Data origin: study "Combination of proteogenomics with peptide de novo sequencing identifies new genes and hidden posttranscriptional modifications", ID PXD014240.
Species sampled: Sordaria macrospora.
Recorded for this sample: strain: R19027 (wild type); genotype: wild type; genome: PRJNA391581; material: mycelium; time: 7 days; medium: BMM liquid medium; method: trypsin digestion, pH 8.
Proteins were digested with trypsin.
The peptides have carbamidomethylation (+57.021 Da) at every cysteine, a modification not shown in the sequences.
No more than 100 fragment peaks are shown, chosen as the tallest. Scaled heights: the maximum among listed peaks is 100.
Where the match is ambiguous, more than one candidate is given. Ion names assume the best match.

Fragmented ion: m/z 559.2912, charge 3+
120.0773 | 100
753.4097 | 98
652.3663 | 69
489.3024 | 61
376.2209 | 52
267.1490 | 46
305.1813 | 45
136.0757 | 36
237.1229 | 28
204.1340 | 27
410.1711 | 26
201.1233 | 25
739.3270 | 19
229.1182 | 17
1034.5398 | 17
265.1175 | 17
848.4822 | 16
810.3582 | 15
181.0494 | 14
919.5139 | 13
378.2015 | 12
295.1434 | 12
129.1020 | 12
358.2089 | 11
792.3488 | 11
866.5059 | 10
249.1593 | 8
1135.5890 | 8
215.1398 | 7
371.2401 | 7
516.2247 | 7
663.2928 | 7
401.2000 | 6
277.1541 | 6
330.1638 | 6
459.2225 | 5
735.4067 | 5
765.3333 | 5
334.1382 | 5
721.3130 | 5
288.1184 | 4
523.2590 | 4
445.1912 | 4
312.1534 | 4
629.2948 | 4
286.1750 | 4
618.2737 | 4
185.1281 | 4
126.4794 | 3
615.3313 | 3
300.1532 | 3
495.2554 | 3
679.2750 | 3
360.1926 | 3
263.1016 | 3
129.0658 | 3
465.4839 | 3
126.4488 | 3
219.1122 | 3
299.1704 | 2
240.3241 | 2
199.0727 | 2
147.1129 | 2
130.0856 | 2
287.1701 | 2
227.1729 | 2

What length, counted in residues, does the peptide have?
A total of 15 residues.

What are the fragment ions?
129.1020  y1-H2O
130.0856  y1-NH3
136.0757  imm Y
147.1129  y1
185.1281  int(AL)
201.1233  int(DL-CO)
204.1340  y2
215.1398  int(LT)
229.1182  int(DL)
237.1229  int(TY-CO)
249.1593  int(YL-CO)
263.1016  int(FD)
265.1175  int(TY)
267.1490  a2
277.1541  int(YL)
286.1750  int(ALT)
287.1701  y3-H2O
288.1184  int(TDA)
295.1434  b2
300.1532  int(DAL)
305.1813  y3
312.1534  int(DLT-H2O)
330.1638  int(DLT)
358.2089  y4-H2O
360.1926  int(LTY-H2O)
376.2209  y4
378.2015  int(LTY)
401.2000  int(LTDA)
410.1711  b3
445.1912  int(DLTD)
489.3024  y5
523.2590  b4
652.3663  y6
721.3130  b6-H2O
735.4067  y7-H2O
739.3270  b6
753.4097  y7
792.3488  b7-H2O
810.3582  b7
848.4822  y8-H2O
866.5059  y8
919.5139  y9-H2O
1034.5398  y10-H2O
1135.5890  y11-H2O

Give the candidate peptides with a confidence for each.
FFDLTDALTYLATGK (confidence 99%)

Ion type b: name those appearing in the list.
b2, b3, b4, b6 and b7.

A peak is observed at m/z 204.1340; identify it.
m/z 204.1340 is due to y2, that is, the last 2 residues (GK), charge 1+.

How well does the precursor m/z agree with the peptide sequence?
The m/z calculates to 559.2908, so the error is +0.8 ppm.